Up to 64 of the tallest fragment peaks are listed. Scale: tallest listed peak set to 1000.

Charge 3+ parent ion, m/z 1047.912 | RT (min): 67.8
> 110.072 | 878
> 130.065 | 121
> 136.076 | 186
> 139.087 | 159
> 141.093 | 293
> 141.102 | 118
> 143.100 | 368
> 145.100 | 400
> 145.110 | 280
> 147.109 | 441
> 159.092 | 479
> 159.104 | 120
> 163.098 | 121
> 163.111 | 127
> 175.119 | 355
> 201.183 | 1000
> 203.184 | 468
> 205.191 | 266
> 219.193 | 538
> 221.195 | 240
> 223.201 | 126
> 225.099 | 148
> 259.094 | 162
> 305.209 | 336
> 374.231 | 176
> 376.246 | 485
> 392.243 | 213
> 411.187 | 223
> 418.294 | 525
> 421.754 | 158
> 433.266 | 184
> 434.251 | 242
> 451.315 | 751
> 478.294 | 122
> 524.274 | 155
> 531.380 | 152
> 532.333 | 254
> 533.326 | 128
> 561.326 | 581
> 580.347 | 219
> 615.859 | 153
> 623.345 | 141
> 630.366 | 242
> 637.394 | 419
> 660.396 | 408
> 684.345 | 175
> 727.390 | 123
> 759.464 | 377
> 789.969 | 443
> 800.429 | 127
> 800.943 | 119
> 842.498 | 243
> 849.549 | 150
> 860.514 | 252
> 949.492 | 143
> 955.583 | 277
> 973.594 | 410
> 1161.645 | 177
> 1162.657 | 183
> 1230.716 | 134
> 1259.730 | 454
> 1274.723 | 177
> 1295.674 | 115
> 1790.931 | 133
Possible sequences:
1. (itraq8)-AGQVVTIWAAGAGATHSPPTDLVWK(itraq8) (confident)
Elemental formula: C130[13C]14H225N37[15N]2O39; Calculated mass: 3140.7232 Da; Matched intensity: 42%; Backbone bonds with an ion: 13 of 24; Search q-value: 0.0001; Protein: Prelamin-A/C (LMNA, P02545); Protein positions: 491-515; Protein's organism: Homo sapiens; Neutral mass: 3140.714 Da; Residues the ladder does not order: W8-A9, A10-S17, P19-D21, L22-V23
Interpreted peaks: H immonium 110.07; W immonium 159.09; whole tag 305.21; b(1) 376.25; internal-PPTD 411.19; b(2) 433.27; y(1) 451.32; b(3) 561.33; y(8)^2+ 630.37; y(2) 637.39; b(4) 660.40; b(5) 759.46; b(6)-18 842.50; y(4) 849.55; b(6) 860.51; b(7)-18 955.58; b(7) 973.59; y(7) 1162.66; b(9) 1230.72; y(8) 1259.73

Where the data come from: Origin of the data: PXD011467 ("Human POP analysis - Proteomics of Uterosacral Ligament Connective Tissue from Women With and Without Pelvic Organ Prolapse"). The sample under study is from Homo sapiens. Digestion protease: trypsin. Which instrument? Q Exactive.